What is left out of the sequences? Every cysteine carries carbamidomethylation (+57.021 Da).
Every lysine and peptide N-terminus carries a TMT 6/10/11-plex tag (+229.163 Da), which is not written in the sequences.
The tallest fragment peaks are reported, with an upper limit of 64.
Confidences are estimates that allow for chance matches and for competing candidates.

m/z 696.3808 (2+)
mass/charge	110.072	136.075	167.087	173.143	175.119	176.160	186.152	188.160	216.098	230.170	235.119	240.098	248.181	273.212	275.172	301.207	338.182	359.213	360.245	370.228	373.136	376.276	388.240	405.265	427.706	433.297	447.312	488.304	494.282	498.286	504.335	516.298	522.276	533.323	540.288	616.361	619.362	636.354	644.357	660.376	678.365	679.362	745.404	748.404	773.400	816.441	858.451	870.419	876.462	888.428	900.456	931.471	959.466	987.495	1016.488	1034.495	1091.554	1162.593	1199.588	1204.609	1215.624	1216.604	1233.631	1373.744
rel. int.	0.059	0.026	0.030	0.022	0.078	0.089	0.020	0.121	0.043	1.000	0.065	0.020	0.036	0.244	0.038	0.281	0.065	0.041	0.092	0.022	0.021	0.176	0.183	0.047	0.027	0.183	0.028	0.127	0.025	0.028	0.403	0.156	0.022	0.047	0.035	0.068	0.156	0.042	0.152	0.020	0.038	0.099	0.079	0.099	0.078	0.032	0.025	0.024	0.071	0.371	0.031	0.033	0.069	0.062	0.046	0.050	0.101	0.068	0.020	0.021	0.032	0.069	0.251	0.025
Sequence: ASQQEDAGK - 0.99
Modifications: only the fixed ones; Formula: C52[13C]8H100N14[15N]2O21; Calculated mass: 1390.7458 Da; Precursor mass error: +0.9 ppm; Cleavages seen: 8 of 8; Species: Homo sapiens
Fragment annotation: internal SQ 216.098; intact tag 230.170; a1 273.212; b1 301.207; a2 360.245; b2-H2O 370.228; internal QED 373.136; y1 376.276; b2 388.240; y2 433.297; a3 488.304; b3-H2O 498.286; y3 504.335; b3 516.298; a4 616.361; y4 619.362; b4 644.357; a5 745.404; y5 748.404; b5 773.400; y6-H2O 858.451; b6-H2O 870.419; y6 876.462; b6 888.428; a7 931.471; b7 959.466; y7-NH3 987.495; b8 1016.488; y8 1091.554

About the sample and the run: Organism: Homo sapiens. The study measures time-resolved protein secretion of the hepatocyte cell lines HepG2 and HepaRG after acute-phase stimulation with IL1b or IL6, using short serum-free collection windows over several days. It also tests ADAM and matrix metalloprotease inhibitors, such as TAPI-0, for their effect on cell surface shedding. Samples were multiplexed with TMT labels. enzyme=trypsin. Recorded on Q Exactive.